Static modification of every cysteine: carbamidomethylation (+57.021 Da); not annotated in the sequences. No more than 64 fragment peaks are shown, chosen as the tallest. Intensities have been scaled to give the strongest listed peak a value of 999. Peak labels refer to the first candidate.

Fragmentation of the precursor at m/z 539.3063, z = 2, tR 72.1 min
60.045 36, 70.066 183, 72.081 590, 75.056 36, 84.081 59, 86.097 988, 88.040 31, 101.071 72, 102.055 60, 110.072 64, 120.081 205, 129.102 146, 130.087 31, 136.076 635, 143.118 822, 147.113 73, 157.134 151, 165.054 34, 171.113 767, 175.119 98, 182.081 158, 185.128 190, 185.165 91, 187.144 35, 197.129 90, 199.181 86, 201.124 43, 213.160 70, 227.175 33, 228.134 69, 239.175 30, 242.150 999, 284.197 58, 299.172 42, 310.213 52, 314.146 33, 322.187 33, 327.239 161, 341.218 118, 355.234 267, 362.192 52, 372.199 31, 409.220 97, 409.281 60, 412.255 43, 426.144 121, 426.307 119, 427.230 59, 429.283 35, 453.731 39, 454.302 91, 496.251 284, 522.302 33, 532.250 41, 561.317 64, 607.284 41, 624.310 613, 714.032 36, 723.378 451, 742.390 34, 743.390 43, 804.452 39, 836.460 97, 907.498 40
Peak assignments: 175.12 -> y1 +R, 322.19 -> y2 +F, 409.22 -> y3 +S, 496.25 -> y4 +S, 624.31 -> y5 +Q, 723.38 -> y6 +V, 362.19 -> y6²⁺, 836.46 -> y7 +L, 907.50 -> y8 +A, 171.11 -> b2 +GL, 242.15 -> b3 +A, 355.23 -> b4 +L, 454.30 -> b5 +V, 607.28 -> y5-NH3, 143.12 -> a2, 327.24 -> a4, 426.31 -> a5, 157.13 -> LA-CO internal, 185.13 -> LA internal, 185.17 -> LV-CO internal, 213.16 -> LV internal, 228.13 -> VQ internal, 284.20 -> ALV internal, 341.22 -> LVQ internal, 412.26 -> ALVQ internal, 60.05 -> immonium S, 72.08 -> immonium V, 86.10 -> immonium L/I, 101.07 -> immonium Q, 120.08 -> immonium F
Matches:
1. GLALVQSSFR (high, 99%)
Mods: none | Formula: C48H80N14O14 | Calculated monoisotopic mass: 1076.5978 Da | Intensity explained: 75% | Taxon: Cryptococcus neoformans | Observed mass: 1076.598 Da | Stretches of unproven order: G1-L2

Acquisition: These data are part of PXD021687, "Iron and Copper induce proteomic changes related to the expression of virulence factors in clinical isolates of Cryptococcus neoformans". Material from Cryptococcus neoformans VNI was analysed. The study asks how combined iron and copper exposure changes the cytoplasmic proteome of two clinical isolates of Cryptococcus neoformans var. grubii VNI with high and low pathogenicity. Each isolate was grown in minimal medium with or without 50 µM iron plus 500 µM copper, in four biological replicates, and the conditions were compared by label-free quantitative proteomics. Sample conditions: strain: clinical isolate 2807 (VNI); material: cytoplasmic protein extract of yeast cells; medium: minimal medium. Proteins were proteolysed with trypsin. The instrument used was Q Exactive HF.